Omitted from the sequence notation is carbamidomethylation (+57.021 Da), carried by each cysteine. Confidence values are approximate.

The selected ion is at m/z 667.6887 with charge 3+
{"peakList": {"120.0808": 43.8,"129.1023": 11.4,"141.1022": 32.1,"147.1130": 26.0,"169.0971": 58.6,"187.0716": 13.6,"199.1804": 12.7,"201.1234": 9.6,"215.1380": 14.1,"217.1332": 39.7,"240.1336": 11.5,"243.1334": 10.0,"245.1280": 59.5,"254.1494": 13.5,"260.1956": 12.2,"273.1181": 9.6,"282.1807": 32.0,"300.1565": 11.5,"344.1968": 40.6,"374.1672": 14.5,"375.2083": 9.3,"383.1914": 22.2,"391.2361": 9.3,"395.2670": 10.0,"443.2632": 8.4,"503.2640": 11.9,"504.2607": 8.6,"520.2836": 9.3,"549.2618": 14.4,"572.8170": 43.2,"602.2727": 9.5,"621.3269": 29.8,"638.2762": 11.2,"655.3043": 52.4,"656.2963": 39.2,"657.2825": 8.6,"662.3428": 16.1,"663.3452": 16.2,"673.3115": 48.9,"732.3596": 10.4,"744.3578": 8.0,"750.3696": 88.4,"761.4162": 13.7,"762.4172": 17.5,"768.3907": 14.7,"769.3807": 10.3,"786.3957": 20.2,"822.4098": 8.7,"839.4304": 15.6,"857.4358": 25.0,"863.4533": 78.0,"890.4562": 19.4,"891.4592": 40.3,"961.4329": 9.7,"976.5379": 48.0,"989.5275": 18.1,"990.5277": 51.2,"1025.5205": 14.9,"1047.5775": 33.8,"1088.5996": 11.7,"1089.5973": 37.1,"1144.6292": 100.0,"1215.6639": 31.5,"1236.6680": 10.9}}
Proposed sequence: EGITSNAIAPALIETEMLK
Reliability: 0.99
PTMs: none
Calculated mass: 2000.0500 Da
Explained intensity: 64%
Backbone bonds with an ion: 15 of 18
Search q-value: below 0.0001
Ion assignments:
* 129.1023 = y1-18
* 141.1022 = internal-AP-28
* 147.1130 = y1
* 169.0971 = internal-AP
* 187.0716 = b2
* 215.1380 = internal-IT
* 240.1336 = internal-APA
* 243.1334 = internal-IE
* 260.1956 = y2
* 273.1181 = internal-SNA
* 282.1807 = internal-IAP
* 300.1565 = b3
* 374.1672 = internal-TSNA
* 383.1914 = b4-18
* 391.2361 = y3
* 395.2670 = internal-PALI
* 520.2836 = y4
* 572.8170 = y10(2+)
* 602.2727 = b6
* 621.3269 = y5
* 655.3043 = b7-18
* 656.2963 = b7-17
* 673.3115 = b7
* 732.3596 = y6-18
* 750.3696 = y6
* 768.3907 = b8-18
* 769.3807 = b8-17
* 786.3957 = b8
* 839.4304 = b9-18
* 857.4358 = b9
* 863.4533 = y7
* 976.5379 = y8
* 1025.5205 = b11
* 1047.5775 = y9
* 1144.6292 = y10
* 1215.6639 = y11

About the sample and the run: Peptides were produced with trypsin as the protease. Spectra were acquired by HCD fragmentation; the instrument was Orbitrap Exploris 480.